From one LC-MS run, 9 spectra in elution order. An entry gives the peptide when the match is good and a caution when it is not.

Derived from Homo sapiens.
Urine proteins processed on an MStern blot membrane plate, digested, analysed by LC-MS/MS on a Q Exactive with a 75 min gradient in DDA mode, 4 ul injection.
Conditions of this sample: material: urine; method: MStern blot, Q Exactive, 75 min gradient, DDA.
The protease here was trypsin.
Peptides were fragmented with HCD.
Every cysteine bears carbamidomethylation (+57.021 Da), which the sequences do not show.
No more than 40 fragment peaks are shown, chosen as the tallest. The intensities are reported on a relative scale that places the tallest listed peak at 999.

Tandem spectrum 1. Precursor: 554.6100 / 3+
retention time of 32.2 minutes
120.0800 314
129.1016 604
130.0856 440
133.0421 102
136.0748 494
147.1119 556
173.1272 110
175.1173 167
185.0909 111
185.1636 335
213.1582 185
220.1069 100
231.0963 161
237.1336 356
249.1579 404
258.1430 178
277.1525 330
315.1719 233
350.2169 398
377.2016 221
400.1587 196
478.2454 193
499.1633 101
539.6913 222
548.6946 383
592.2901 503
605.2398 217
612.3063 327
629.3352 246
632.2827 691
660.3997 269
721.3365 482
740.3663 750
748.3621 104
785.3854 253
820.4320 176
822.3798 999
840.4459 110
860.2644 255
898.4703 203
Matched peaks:
mz,ion
147.1119,y1
377.2016,y3
478.2454,y4
592.2901,y5
721.3365,y6
822.3798,y7
213.1582,b2
350.2169,b3
612.3063,b5
740.3663,b6
129.1016,y1-H2O
130.0856,y1-NH3
258.1430,y2-H2O
185.1636,a2
231.0963,TE internal
400.1587,HFD internal
120.0800,imm. F
Assignment: VLHFDQVTENTTEK at M+1, high, 90%
Chemical formula: C72H113N19O26 | From protein: Serpin B4 (SERPINB4, P48594) | Protein positions: 56-69 | Protein's organism: Homo sapiens | Residues the ladder does not order: V1-L2, F4-D5, T12-E13

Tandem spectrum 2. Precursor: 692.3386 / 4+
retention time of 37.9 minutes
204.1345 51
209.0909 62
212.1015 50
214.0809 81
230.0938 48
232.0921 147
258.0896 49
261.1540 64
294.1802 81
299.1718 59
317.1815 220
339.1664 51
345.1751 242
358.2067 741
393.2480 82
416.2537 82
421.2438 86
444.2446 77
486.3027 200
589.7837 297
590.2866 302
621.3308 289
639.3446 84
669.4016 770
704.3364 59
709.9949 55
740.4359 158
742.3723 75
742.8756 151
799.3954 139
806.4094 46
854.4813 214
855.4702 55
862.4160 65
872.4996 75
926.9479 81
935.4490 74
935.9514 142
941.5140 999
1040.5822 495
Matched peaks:
mz,ion
204.1345,y2
261.1540,y3
358.2067,y4
486.3027,y5
872.4996,y8
742.3723,y14++
799.3954,y15++
935.4490,y18++
639.3446,b6
855.4702,y8-NH3
926.9479,y18-NH3++
209.0909,b2-NH3
421.2438,b4-NH3
621.3308,b6-H2O
212.1015,PGG internal
742.8756,y14++ isotope
935.9514,y18++ isotope
Assignment: QPIVSNPCGTNNGGCSHLCLIKPGGK at M+1, high, 85% or something unlisted, very low, 15%
Chemical formula: C114H189N37O37S3 | From protein: Low-density lipoprotein receptor-related protein 2 (LRP2, P98164) | Protein positions: 3462-3487 | Protein's organism: Homo sapiens | Residues the ladder does not order: Q1-N6, P7-C8, G9-N11, G13-L18, C19-I21, G25-K26

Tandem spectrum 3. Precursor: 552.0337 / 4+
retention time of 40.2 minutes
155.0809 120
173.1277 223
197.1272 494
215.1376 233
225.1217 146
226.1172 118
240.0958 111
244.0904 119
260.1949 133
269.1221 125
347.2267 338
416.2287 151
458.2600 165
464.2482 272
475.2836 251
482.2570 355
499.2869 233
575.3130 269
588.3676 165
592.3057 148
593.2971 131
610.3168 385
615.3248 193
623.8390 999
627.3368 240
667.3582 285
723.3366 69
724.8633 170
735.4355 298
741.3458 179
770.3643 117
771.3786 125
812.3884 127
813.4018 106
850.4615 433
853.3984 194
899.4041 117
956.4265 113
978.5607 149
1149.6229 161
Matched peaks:
mz,ion
260.1949,y2
347.2267,y3
475.2836,y4
588.3676,y5
735.4355,y6
850.4615,y7
978.5607,y8
1149.6229,y10
575.3130,y10++
623.8390,y11++
416.2287,y11+++
667.3582,y12++
724.8633,y13++
458.2600,y4-NH3
615.3248,y11-NH3++
225.1217,b2-H2O
482.2570,b4-H2O
610.3168,b5-H2O
853.3984,b7-H2O
215.1376,a2
155.0809,PG internal
244.0904,QD internal
269.1221,PGN internal
499.2869,LKEQ internal
Assignment: ELKEQQDSPGNKDFLQSLK at M+1, high, 90%
Chemical formula: C95H154N26O34 | From protein: Alpha-2-antiplasmin (SERPINF2, P08697) | Protein positions: 443-461 | Protein's organism: Homo sapiens | Residues the ladder does not order: E1-Q6, G10-N11, L18-K19

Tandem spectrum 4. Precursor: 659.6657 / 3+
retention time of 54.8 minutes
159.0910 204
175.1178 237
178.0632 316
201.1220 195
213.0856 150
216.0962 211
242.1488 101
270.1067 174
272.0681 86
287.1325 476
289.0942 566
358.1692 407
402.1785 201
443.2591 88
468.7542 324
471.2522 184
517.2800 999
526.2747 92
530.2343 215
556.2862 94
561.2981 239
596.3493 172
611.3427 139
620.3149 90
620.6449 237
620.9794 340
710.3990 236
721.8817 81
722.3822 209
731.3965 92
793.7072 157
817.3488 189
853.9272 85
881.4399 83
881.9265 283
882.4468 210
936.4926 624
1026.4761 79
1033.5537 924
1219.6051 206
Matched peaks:
mz,ion
175.1178,y1
611.3427,y4
710.3990,y5
936.4926,y7
468.7542,y7++
1033.5537,y8
517.2800,y8++
1219.6051,y10
289.0942,b2
402.1785,b3
530.2343,b4
272.0681,b2-NH3
242.1488,QL internal
159.0910,imm. W
Assignment: CQLQVQGEPPEVHWLR at M+1, high, 90%
Chemical formula: C87H134N26O25S | From protein: Tyrosine-protein kinase receptor UFO (AXL, P30530) | Protein positions: 56-71 | Protein's organism: Homo sapiens | Residues the ladder does not order: C1-Q2, V5-Q6, G7-E8, P10-E11, H13-L15

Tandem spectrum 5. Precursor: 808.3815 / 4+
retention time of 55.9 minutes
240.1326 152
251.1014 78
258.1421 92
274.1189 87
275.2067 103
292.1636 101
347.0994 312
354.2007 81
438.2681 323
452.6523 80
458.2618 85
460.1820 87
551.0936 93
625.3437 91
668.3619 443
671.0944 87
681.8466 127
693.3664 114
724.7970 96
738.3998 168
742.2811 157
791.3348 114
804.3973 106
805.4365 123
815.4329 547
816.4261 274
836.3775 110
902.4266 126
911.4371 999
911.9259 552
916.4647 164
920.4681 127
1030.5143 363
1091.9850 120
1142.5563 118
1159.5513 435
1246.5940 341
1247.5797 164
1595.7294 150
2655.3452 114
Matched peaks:
mz,ion
275.2067,y2
438.2681,y3
668.3619,y5
815.4329,y6
916.4647,y7
1030.5143,y8
1159.5513,y9
1246.5940,y10
1595.7294,y13
1091.9850,y18++
258.1421,b2
458.2618,b4
805.4365,b7
920.4681,b8
681.8466,b12++
738.3998,b13++
911.4371,b16++
1142.5563,y9-NH3
240.1326,b2-H2O
354.2007,b3-NH3
902.4266,b16-H2O++
251.1014,YS internal
274.1189,LC internal
292.1636,YK internal
347.0994,CAD internal
460.1820,LCAD internal
Assignment: KELSSFIDKGQELCADYSENTFTEYKK, very high, 99%
Chemical formula: C142H216N34O50S | From protein: Vitamin D-binding protein (GC, P02774) | Protein positions: 394-420 | Protein's organism: Homo sapiens | Residues the ladder does not order: K1-E2, L3-S4, S5-I7, G10-E12, A15-D16, T23-E24

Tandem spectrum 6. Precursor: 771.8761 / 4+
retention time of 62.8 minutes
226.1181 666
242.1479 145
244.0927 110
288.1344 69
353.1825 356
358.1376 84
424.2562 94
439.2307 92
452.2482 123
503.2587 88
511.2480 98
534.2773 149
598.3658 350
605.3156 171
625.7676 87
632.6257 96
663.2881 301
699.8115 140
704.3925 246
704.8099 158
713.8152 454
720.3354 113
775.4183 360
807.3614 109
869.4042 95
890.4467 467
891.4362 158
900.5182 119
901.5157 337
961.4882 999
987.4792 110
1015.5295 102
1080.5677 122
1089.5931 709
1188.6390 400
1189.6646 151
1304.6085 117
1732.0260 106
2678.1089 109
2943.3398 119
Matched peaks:
mz,ion
534.2773,y4
605.3156,y5
704.3925,y6
775.4183,y7
890.4467,y8
961.4882,y9
1188.6390,y11
511.2480,b10++
713.8152,b14++
625.7676,b12-H2O++
704.8099,b14-H2O++
226.1181,PGA internal
242.1479,LQ internal
244.0927,QD internal
358.1376,QDN internal
439.2307,PGAVN internal
Assignment: TPGAVNACHLSCSALLQDNIADAVACAKR at M+1, moderate, 80% or TPGAVNACHLSCSALLQDN(+0.98)IADAVACAKR, very low, 5%
Either deamidation, or the instrument picked a heavier isotope.
From protein: Lysozyme C (LYZ, P61626) | Protein positions: 88-116 | Protein's organism: Homo sapiens

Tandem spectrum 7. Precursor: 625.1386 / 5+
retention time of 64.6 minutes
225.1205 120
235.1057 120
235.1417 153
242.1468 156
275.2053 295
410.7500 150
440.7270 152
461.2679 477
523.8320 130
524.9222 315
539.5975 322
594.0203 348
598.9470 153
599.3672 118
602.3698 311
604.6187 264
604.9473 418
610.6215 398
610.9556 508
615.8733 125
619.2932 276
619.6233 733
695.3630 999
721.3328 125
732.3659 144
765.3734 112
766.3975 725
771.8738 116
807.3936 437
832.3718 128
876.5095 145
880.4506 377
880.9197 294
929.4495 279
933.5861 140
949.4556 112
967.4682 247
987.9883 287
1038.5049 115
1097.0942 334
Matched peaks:
mz,ion
275.2053,y2
461.2679,y4
695.3630,y6
766.3975,y7
929.4495,y8
880.9197,y15++
987.9883,y17++
1038.5049,y18++
880.4506,y23+++
242.1468,b2
410.7500,b7++
933.5861,b8
523.8320,b9++
1097.0942,b19++
771.8738,y13-NH3++
225.1205,b2-NH3
602.3698,b5-H2O
615.8733,b11-H2O++
235.1057,YA internal
Assignment: LQLKHLSLLTTLSNRVCSQYAAYGEKK, high, 90%
Chemical formula: C138H229N39O41S | From protein: Vitamin D-binding protein (GC, P02774) | Protein positions: 204-230 | Protein's organism: Homo sapiens | Residues the ladder does not order: L1-Q2, L3-K4, H5-S7, T11-L12, S13-Q19, A22-Y23, G24-E25

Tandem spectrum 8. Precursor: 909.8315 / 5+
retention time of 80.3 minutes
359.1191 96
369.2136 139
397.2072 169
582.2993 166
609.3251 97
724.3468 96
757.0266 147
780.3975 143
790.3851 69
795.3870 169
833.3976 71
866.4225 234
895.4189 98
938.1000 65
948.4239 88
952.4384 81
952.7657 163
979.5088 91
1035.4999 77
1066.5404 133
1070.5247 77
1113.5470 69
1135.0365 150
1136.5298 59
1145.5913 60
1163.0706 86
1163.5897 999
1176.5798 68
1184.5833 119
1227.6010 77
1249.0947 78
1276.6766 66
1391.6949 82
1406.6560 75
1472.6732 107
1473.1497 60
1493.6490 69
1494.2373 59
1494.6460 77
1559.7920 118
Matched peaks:
mz,ion
609.3251,y5
724.3468,y6
795.3870,y7
866.4225,y8
979.5088,y9
1066.5404,y10
1163.5897,y11
582.2993,y11++
1276.6766,y12
1391.6949,y13
1559.7920,y15
780.3975,y15++
1070.5247,b17++
1135.0365,b18++
757.0266,b18+++
1184.5833,b19++
1249.0947,b20++
952.4384,b23+++
1493.6490,b24++
1145.5913,y11-H2O
397.2072,b3-NH3
359.1191,END internal
369.2136,PSLA internal
952.7657,b23+++ isotope
Assignment: (+43.01)-LKECCEKPLLEKSHCIAEVENDEMPADLPSLAADFVESK, high, 90%
Chemical formula: C193H310N50O68S4 | From protein: Albumin (ALB, P02768) | Protein positions: 299-337 | Protein's organism: Homo sapiens | Residues the ladder does not order: L1-A17, N21-E23, P25-A26, F35-K39

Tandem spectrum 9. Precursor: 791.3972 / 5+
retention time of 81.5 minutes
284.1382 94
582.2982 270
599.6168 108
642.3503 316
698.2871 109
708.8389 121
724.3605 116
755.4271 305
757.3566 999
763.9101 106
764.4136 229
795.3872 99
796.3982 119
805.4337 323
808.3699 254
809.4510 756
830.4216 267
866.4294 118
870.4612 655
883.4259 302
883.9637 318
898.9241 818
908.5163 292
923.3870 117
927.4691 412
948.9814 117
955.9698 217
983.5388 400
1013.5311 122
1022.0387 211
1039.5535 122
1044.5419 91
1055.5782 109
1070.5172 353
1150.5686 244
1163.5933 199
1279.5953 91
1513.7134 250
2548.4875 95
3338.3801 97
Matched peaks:
mz,ion
808.3699,y7
923.3870,y8
1150.5686,y10
1279.5953,y11
708.8389,y12++
1513.7134,y13
757.3566,y13++
898.9241,y15++
599.6168,y15+++
1070.5172,y18++
642.3503,b4
755.4271,b5
870.4612,b6
983.5388,b7
1022.0387,b17++
805.4337,b14-NH3++
948.9814,b16-NH3++
1013.5311,b17-NH3++
284.1382,PW internal
Assignment: RLWWLDLKSGAQATWTELPWPHEKVDGALCMEK at M+1, low, 55% or RLWWLDLKSGAQ(+0.98)ATWTELPWPHEKVDGALCMEK, very low, 35%
Either deamidation, or the instrument picked a heavier isotope.
From protein: Hemopexin (HPX, P02790) | Protein positions: 379-411 | Protein's organism: Homo sapiens